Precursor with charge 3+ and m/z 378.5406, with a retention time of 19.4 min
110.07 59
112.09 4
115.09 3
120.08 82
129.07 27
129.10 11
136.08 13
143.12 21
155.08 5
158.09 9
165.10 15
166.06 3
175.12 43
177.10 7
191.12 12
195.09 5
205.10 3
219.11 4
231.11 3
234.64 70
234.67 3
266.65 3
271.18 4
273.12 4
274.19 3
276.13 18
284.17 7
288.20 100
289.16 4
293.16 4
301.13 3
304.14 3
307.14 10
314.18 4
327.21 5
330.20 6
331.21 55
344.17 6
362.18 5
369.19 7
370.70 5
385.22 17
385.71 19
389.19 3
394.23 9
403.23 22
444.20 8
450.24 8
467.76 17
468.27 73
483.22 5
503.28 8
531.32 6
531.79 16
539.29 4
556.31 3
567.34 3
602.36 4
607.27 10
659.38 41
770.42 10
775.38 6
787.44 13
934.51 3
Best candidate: AGAFQGAKDLR
Certainty: confident
Modifications: none
Mass error: +0.9 ppm
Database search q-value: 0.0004
Species: Homo sapiens
Marked peaks:
112.09  Imm-R-NH3
120.08  Imm-F
129.07  b2+
158.09  y1-NH3+
175.12  y1+
191.12  internal AF-CO
219.11  internal AF
271.18  y2-NH3+
276.13  internal FQ
288.20  y2+
330.20  y6++
385.22  y3-H2O+
385.71  y7-NH3++
394.23  y7++
403.23  y3+
467.76  y8++
503.28  y9++
531.32  y4+
531.79  y10++
602.36  y5+
659.38  y6+
770.42  y7-NH3+
787.44  y7+
934.51  y8+
Looks chimeric with: GLRPDQAGIYHC(cam)K, 4+, precursor 379.44. Ions: y2+ 307.14, b3+ 327.21, y3+ 444.20, b5+ 539.29, y4+ 607.27

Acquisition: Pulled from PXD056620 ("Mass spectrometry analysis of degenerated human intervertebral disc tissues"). Taxonomy: Homo sapiens. Proteolysis was carried out with trypsin. Precursors were fragmented using HCD; instrument: Q Exactive HF.